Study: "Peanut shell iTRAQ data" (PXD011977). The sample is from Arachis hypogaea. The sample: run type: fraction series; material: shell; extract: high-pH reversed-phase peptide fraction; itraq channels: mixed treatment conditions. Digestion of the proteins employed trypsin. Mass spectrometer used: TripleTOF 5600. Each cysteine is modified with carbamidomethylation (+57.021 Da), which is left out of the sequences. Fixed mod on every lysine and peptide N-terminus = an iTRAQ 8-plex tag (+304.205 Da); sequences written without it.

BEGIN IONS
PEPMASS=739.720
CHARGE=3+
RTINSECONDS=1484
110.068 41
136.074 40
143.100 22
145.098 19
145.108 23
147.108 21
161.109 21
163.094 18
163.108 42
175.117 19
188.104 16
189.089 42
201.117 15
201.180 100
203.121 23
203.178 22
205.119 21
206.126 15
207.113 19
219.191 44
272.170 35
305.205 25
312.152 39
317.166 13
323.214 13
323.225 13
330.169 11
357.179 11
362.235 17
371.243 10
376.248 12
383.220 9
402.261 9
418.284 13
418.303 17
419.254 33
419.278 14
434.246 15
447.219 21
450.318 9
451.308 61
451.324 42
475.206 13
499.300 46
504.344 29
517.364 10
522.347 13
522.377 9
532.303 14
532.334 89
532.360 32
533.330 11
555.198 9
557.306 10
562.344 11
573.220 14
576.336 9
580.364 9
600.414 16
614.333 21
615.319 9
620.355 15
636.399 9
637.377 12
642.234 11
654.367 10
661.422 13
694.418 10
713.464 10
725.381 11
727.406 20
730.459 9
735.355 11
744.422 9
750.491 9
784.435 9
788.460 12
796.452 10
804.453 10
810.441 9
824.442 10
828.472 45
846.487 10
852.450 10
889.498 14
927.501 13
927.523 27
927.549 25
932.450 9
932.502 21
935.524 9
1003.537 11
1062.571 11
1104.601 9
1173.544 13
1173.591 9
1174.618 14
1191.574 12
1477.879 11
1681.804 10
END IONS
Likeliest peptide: GGLPTDSGDSVVTLDQVPR [almost certain, 99%]
Calculated monoisotopic mass: 2216.1591 Da
Bonds covered: 14 of 18
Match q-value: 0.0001
Neutral mass: 2216.138 Da
Order not shown by the fragments: P4-S7, G8-D9
Peak assignments:
175.117 y1 +R
272.170 y2 +P
371.243 y3 +V
499.300 y4 +Q
614.333 y5 +D
727.406 y6 +L
828.472 y7 +T
927.523 y8 +V
557.306 y10²⁺ +SV
362.235 b1 +G
419.254 b2 +G
532.334 b3 +L
932.502 b7
1191.574 b10 +GDS
810.441 y7-H2O
735.355 y14-H2O²⁺
1173.591 b10-H2O
504.344 a3